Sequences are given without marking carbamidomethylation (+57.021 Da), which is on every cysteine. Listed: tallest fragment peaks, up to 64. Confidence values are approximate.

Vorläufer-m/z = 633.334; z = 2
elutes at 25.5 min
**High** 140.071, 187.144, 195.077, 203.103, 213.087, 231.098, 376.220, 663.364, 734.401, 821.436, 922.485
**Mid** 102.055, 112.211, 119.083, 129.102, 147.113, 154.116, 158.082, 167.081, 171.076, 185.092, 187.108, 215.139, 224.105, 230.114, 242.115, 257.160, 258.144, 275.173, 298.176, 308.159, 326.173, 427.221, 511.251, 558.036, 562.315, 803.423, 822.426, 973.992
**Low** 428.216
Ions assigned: b2-H2O (213.087), y8 (821.436), y3 (376.220), y9 (922.485), y7 (734.401), b2 (231.098), a2 (203.103), y6 (663.364), internal-TI-CO (187.144), y2-NH3 (258.144), internal-TQ (230.114), internal-TI (215.139), y1-H2O (129.102), b4-H2O (427.221), b3-H2O (326.173), y5 (562.315), y1 (147.113), a1 (102.055), y2 (275.173), y8-H2O (803.423), y2-H2O (257.160), internal-SV (187.108)
Top candidate: ETITSATSVTQK
Confidence: 99%
Share of listed intensity explained: 72%
Cleavages seen: 9 of 11
Source protein: Methyl-accepting chemotaxis protein (FUT82_14470, A0AAE6IVU1)
Residues: 484-495
Order not fixed by the main ion series: E1-T2, S8-V9

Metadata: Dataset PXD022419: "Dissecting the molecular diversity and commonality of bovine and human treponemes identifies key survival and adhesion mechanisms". Experimental condition: organism: Treponema pedis; material: cell pellet. For digestion, trypsin was used. Tandem mass spectra were obtained on Q Exactive.